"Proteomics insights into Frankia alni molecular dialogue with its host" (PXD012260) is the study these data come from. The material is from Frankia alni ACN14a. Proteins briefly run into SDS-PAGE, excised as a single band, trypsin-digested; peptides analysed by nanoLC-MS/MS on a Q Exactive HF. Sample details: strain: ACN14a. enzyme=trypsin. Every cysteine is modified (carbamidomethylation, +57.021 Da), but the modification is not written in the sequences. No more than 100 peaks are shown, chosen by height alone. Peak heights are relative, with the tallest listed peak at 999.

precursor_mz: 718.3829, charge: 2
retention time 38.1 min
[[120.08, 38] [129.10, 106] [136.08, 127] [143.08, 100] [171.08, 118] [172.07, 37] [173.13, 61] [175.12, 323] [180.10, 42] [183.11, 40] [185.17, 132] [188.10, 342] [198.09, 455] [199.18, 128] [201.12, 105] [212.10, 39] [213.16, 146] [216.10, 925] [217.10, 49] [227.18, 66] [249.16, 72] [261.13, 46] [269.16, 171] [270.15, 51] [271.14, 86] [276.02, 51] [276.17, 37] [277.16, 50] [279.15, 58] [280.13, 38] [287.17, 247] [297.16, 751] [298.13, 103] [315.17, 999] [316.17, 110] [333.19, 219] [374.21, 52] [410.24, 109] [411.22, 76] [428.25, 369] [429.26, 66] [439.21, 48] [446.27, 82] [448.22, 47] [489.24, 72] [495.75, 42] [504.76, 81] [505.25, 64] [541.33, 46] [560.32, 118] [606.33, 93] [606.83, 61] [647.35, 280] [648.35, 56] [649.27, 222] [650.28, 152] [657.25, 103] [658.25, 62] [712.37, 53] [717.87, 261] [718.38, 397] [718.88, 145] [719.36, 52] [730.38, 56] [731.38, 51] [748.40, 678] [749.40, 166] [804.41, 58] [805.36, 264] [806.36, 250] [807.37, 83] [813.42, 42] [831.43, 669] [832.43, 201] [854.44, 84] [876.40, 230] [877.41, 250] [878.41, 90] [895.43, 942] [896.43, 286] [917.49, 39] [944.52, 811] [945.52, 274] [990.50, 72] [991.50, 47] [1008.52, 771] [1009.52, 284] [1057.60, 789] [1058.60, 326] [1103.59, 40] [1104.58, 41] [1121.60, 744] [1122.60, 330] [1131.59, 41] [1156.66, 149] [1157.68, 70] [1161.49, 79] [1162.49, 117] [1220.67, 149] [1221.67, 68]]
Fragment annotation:
173.13: internal TV-28
175.12: y1
183.11: internal TV-18
185.17: internal VL-28
188.10: a2
198.09: b2-18
199.18: internal LI-28
201.12: internal TV
213.16: internal VL
216.10: b2
217.10: b2 isotope
227.18: internal LI
261.13: internal IM(ox)
276.17: y2
287.17: a3
297.16: b3-18
315.17: b3
316.17: b3 isotope
333.19: y3
374.21: internal LIM(ox)
410.24: b4-18
411.22: b4-17
428.25: b4
429.26: b4 isotope
439.21: y8-18(2+)
446.27: y4
448.22: y8(2+)
495.75: y9-18(2+)
504.76: y9(2+)
541.33: b5
560.32: y5
647.35: y6
648.35: y6 isotope
730.38: y7-18
731.38: y7-17
748.40: y7
749.40: y7 isotope
831.43: y8-64
832.43: y8-64 isotope
895.43: y8
896.43: y8 isotope
944.52: y9-64
945.52: y9-64 isotope
990.50: b9
991.50: b9 isotope
1008.52: y9
1009.52: y9 isotope
1057.60: y10-64
1058.60: y10-64 isotope
1103.59: b10
1104.58: y10-17
1121.60: y10
1122.60: y10 isotope
1156.66: y11-64
1220.67: y11
1221.67: y11 isotope
Proposed sequence: NTVLIM(ox)TSNLGTR - very high
Modified residues: oxidation on M6
Elemental formula: C59H106N18O21S
Theoretical neutral mass: 1434.7501 Da
Mass error: +0.8 ppm
Explained intensity: 76%
Backbone bonds with an ion: 11 of 12
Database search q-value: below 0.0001
Precursor neutral mass: 1434.751 Da